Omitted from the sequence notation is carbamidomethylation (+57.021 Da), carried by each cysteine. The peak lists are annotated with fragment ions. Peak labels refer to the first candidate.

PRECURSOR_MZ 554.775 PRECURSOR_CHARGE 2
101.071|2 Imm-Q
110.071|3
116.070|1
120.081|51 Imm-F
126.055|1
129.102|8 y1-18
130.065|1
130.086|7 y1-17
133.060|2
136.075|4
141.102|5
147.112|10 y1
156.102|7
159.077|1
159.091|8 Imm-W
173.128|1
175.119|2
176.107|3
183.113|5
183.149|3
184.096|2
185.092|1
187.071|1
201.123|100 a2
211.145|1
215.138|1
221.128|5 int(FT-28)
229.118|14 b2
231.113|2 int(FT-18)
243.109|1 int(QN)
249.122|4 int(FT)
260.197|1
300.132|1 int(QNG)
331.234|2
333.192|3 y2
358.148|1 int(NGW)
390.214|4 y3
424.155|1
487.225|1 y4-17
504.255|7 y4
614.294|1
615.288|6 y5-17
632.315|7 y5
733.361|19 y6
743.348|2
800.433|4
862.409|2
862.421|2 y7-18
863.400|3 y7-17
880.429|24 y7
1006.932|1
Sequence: DIFTQNGWK
ID confidence: high
Formula: C51H73N13O15
Matched intensity: 83%
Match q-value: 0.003
Stretches of unproven order: D1-I2

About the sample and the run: The protease used was trypsin. Instrument = Q Exactive. Note that fragments of known charge are reported as if singly charged.